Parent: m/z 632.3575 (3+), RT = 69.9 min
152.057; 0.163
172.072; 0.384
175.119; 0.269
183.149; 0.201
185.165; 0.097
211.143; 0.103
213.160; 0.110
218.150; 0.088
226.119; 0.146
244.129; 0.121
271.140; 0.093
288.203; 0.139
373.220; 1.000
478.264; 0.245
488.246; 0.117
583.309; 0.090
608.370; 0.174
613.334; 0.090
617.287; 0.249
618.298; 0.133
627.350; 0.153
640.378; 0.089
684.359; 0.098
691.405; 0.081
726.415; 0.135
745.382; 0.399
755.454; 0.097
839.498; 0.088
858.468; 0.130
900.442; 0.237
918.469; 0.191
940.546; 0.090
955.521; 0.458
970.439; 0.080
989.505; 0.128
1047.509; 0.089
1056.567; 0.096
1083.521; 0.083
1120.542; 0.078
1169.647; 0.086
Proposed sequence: GNVDKIVLTPIKEDPTR [99%]
Formula: C83H143N23O27 | Theoretical neutral mass: 1894.0524 Da | Explained intensity: 71% | Bonds covered: 14 of 16 | Protein match: Oligopeptide/dipeptide ABC transporter, periplasmic substrate-binding protein (SPO3774, Q5LLZ1) | Protein positions: 220-236 | Protein's organism: Ruegeria pomeroyi | Order taken from the database: G1-N2, P15-T16
Assigned peaks: y3 = 373.220; y8 = 955.521; y6 = 745.382; b2 = 172.072; y1 = 175.119; y5 = 617.287; y8++ = 478.264; internal PI-CO = 183.149; b6 = 627.350; b7 = 726.415; y7 = 858.468; internal DK = 244.129; y4 = 488.246; internal IV = 213.160; internal PI = 211.143; y13++ = 755.454; internal IV-CO = 185.165; y9 = 1056.567; b3 = 271.140; internal PIKED = 583.309; b9 = 940.546; b8 = 839.498; y10 = 1169.647; y12++ = 691.405

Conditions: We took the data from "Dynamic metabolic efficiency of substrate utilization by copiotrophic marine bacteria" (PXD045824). Species listed for the study: Alteromonas macleodii and Ruegeria pomeroyi DSS-3. The sample: strain: DSS-3; material: cells; medium: glucose + acetate. Protease: trypsin. Tandem mass spectra were obtained on Orbitrap Fusion.